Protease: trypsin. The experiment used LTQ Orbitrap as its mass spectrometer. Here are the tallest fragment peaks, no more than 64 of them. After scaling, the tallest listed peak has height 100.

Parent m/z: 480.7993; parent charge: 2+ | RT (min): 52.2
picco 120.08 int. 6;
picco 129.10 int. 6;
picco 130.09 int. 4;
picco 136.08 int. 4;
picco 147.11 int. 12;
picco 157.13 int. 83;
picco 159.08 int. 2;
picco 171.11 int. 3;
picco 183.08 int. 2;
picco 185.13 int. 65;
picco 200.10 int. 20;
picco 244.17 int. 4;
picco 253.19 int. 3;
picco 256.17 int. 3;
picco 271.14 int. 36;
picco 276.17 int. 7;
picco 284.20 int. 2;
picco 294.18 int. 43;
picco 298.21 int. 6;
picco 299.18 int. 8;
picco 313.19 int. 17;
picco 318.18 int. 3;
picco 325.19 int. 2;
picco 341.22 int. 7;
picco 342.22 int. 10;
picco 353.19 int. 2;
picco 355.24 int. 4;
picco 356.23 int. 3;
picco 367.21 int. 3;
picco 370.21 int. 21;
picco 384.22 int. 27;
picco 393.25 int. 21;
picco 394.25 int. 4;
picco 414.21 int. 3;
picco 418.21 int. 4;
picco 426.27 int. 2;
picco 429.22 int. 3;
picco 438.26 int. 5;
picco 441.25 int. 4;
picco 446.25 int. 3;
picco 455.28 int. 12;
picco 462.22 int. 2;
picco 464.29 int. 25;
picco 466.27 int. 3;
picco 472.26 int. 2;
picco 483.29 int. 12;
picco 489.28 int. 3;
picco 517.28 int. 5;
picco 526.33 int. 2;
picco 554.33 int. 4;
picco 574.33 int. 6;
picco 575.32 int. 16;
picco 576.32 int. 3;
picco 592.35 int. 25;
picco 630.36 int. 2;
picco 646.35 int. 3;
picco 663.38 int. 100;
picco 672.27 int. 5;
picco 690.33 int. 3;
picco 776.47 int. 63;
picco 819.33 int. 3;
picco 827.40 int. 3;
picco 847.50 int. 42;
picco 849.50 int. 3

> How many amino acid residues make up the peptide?
9 residues.

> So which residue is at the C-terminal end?
K (lysine).

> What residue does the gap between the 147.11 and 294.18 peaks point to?
Gap 147.07: phenylalanine (F), residue mass 147.07.

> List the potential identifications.
IAIAQAVFK
Assignment confidence: 99%
Other possibilities: none in contention

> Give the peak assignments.
| m/z | ion |
|---|---|
| 663.38 | y6 |
| 157.13 | a2 |
| 185.13 | b2 |
| 776.47 | y7 |
| 294.18 | y2 |
| 847.50 | y8 |
| 271.14 | AQA internal |
| 384.22 | AIAQ internal |
| 464.29 | y4 |
| 592.35 | y5 |
| 393.25 | y3 |
| 370.21 | AQAV internal |
| 200.10 | AQ internal |
| 313.19 | IAQ internal |
| 575.32 | y5-NH3 |
| 147.11 | y1 |
| 276.17 | y2-H2O |
| 129.10 | y1-H2O |
| 298.21 | b3 |
| 120.08 | F immonium |
| 130.09 | y1-NH3 |
| 256.17 | AIA internal |
| 646.35 | y6-NH3 |
| 171.11 | AV internal |
| 318.18 | AVF internal |

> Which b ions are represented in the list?
b2 and b3.

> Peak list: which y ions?
y1, y2, y3, y4, y5, y6, y7 and y8.